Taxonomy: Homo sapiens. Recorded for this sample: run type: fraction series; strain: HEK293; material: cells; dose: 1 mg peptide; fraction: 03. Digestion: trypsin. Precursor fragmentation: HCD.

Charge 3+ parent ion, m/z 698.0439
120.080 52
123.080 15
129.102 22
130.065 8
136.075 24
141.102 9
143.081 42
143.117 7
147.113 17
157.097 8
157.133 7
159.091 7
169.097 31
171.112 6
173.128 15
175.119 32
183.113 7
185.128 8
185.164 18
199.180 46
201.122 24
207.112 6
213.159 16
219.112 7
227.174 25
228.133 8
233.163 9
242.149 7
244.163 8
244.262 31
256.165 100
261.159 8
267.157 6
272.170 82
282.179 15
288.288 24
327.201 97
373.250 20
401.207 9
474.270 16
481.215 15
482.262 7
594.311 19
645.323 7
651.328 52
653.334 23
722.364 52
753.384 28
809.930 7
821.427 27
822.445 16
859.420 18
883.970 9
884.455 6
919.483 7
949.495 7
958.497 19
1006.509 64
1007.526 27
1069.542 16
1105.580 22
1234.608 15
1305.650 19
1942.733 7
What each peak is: 175.119 -> y1 +R; 594.311 -> y5; 651.328 -> y6 +G; 722.364 -> y7 +A; 821.427 -> y8 +V; 949.495 -> y9 +Q; 1006.509 -> y10 +G; 1105.580 -> y11 +V; 1234.608 -> y12 +E; 1305.650 -> y13 +A; 653.334 -> y13^2+; 753.384 -> y15^2+ +SL; 809.930 -> y16^2+ +L; 143.081 -> b1 +(carb)-V; 256.165 -> b2 +L; 327.201 -> b3 +A; 474.270 -> b4 +F; 129.102 -> internal VG-CO; 143.117 -> internal VA-CO; 157.097 -> internal VG; 157.133 -> internal LA-CO; 171.112 -> internal VA; 173.128 -> internal LS-CO; 183.113 -> internal LS-H2O; 185.128 -> internal LA; 201.122 -> internal LS; 219.112 -> internal AF; 228.133 -> internal QV; 233.163 -> internal FL-CO; 261.159 -> internal FL; 120.080 -> immonium F
Sequence: (carb)-VLAFLSLAEVGQVAGPGHQR
Reliability: confident
Alternatives: none found
Organism: Homo sapiens
Precursor neutral mass: 2091.110 Da